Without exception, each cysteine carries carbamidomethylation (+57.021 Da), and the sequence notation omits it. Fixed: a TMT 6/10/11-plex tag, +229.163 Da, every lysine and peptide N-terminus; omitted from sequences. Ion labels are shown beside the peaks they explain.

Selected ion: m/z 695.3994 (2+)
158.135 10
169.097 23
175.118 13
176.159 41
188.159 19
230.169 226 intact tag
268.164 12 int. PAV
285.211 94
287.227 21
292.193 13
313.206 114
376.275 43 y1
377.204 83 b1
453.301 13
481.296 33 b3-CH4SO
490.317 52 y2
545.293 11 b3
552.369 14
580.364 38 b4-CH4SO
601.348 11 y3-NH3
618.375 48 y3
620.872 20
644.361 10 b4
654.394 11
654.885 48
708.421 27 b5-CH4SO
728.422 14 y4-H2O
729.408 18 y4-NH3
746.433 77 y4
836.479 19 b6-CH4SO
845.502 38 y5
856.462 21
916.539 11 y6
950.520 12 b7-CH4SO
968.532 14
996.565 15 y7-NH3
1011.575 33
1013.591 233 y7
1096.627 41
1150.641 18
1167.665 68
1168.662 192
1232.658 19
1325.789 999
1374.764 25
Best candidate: M[Oxidation]PAVQQNK
ID confidence: 0.99
Share of listed intensity explained: 35%; Backbone bonds with an ion: 7 of 7; Protein match: Clathrin/coatomer adaptor adaptin-like N-terminal domain-containing protein (NEMVEDRAFT_v1g102295, A7S2T7); Organism: Nematostella vectensis; Observed mass: 1388.784 Da

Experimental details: In terms of species, the sample is from Nematostella vectensis. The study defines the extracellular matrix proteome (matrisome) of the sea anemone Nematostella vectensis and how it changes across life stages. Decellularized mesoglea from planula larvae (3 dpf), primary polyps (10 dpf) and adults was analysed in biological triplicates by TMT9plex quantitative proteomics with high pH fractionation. The sample: material: decellularized mesoglea (extracellular matrix). Proteolysis was carried out with trypsin. The spectra were recorded on Q Exactive.